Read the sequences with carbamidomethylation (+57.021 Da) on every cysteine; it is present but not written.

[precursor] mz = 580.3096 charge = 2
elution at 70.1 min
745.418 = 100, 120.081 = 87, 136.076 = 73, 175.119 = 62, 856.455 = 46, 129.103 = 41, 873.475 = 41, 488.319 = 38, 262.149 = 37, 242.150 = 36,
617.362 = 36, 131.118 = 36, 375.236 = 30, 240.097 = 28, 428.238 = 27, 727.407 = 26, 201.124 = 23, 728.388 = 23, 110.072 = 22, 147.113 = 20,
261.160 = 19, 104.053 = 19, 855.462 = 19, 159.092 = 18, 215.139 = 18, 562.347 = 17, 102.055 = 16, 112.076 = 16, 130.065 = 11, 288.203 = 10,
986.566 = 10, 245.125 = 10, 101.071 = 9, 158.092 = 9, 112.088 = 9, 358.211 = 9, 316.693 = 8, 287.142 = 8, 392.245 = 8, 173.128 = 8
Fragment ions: 101.071: imm(Q), 102.055: imm(E), 104.053: imm(M), 112.088: imm(R-NH3), 158.092: y1-NH3, 173.128: internal LS-CO, 175.119: y1, 201.124: internal LS, 242.150: internal LQ, 245.125: y2-NH3, 262.149: y2, 287.142: b2, 358.211: y3-NH3, 375.236: y3, 428.238: y7-H2O^2, 488.319: y4, 617.362: y5, 727.407: y6-H2O, 728.388: y6-NH3, 745.418: y6, 855.462: y7-H2O, 856.455: y7-NH3, 873.475: y7, 986.566: y8
Best candidate: (ac)-MLQQELLSR (very high)
Modifications: acetylation on the N-terminus
Molecular formula: C49H86N14O16S
Error: -1.8 ppm
Bonds covered: 8 of 8
Measured neutral mass: 1158.605 Da

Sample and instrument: Sample organism: Homo sapiens. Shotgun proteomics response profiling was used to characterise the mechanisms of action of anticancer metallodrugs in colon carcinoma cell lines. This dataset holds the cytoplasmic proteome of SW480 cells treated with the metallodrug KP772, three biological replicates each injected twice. Experimental condition: strain: SW480; material: cells; extract: cytoplasmic fraction; treatment: KP772; method: shotgun LC-MS/MS, Q Exactive. Precursors were fragmented using HCD.